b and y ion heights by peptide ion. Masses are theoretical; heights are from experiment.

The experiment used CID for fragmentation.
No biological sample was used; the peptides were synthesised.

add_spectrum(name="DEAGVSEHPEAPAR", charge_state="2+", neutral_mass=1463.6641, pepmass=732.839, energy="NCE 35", peaks={245.077: (3, "b2"), 316.114: (3, "b3"), 343.209: (11, "y3"), 373.135: (9, "b4"), 389.204: (2, "y7++"), 414.246: (21, "y4"), 472.204: (4, "b5"), 497.241: (8, "y9++"), 543.289: (3, "y5"), 546.775: (6, "y10++"), 559.236: (1, "b6"), 561.739: (4, "b11++"), 575.286: (15, "y11++"), 610.805: (33, "y12++"), 640.341: (100, "y6"), 675.326: (26, "y13++"), 688.278: (6, "b7"), 777.400: (37, "y7"), 825.337: (46, "b8"), 906.443: (12, "y8"), 922.390: (2, "b9"), 993.475: (51, "y9"), 1051.433: (13, "b10"), 1092.543: (3, "y10"), 1122.470: (16, "b11"), 1149.565: (5, "y11"), 1220.602: (1, "y12"), 1290.560: (3, "b13")})

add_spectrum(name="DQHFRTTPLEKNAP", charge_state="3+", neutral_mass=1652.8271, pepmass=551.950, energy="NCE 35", peaks={187.108: (2, "y2"), 244.093: (7, "b2"), 301.151: (1, "y3"), 342.664: (5, "b5++"), 381.152: (8, "b3"), 384.716: (42, "y7++"), 393.188: (9, "b6++"), 429.246: (2, "y4"), 435.240: (20, "y8++"), 443.712: (45, "b7++"), 485.764: (6, "y9++"), 492.238: (5, "b8++"), 528.220: (5, "b4"), 558.288: (4, "y5"), 563.814: (6, "y10++"), 613.302: (17, "b10++"), 637.349: (36, "y11++"), 671.372: (5, "y6"), 677.349: (12, "b11++"), 684.321: (3, "b5"), 705.878: (39, "y12++"), 734.371: (20, "b12++"), 768.425: (52, "y7"), 769.907: (100, "y13++"), 785.369: (2, "b6"), 869.473: (5, "y8"), 886.417: (22, "b7"), 970.520: (2, "y9"), 1096.553: (2, "b9"), 1225.596: (4, "b10")})

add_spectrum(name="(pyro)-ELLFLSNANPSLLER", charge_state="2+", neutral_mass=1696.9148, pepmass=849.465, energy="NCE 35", peaks={304.162: (6, "y2"), 338.207: (7, "b3"), 417.246: (24, "y3"), 485.276: (26, "b4"), 530.330: (6, "y4"), 598.360: (31, "b5"), 607.330: (4, "y11++"), 617.362: (5, "y5"), 680.865: (12, "y12++"), 685.392: (9, "b6"), 714.414: (100, "y6"), 737.407: (6, "y13++"), 799.435: (3, "b7"), 828.457: (45, "y7"), 870.472: (55, "b8"), 899.495: (16, "y8"), 984.515: (27, "b9"), 1013.537: (18, "y9"), 1081.568: (3, "b10"), 1100.569: (41, "y10"), 1168.600: (2, "b11"), 1213.654: (13, "y11"), 1281.684: (8, "b12"), 1394.768: (9, "b13"), 1523.810: (5, "b14")})

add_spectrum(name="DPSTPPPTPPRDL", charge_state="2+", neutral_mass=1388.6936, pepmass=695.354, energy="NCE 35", peaks={398.222: (3, "y7++"), 401.167: (8, "b4"), 446.748: (10, "y8++"), 495.274: (100, "y9++"), 498.219: (1, "b5"), 545.798: (7, "y10++"), 597.336: (18, "y5"), 629.807: (4, "b12++"), 637.841: (3, "y12++"), 793.373: (8, "b8"), 795.436: (6, "y7"), 892.489: (8, "y8"), 989.541: (63, "y9"), 1090.589: (2, "y10")})

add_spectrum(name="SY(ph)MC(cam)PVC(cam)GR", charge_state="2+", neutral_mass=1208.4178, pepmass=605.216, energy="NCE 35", peaks={232.140: (6, "y2"), 331.069: (29, "b2"), 374.665: (3, "y6++"), 392.171: (21, "y3"), 440.185: (3, "y7++"), 462.109: (24, "b3"), 491.239: (5, "y4"), 561.700: (2, "y8++"), 588.292: (100, "y5"), 622.140: (35, "b4"), 748.323: (29, "y6"), 818.261: (13, "b6"), 879.363: (36, "y7"), 978.292: (8, "b7"), 1035.313: (2, "b8")})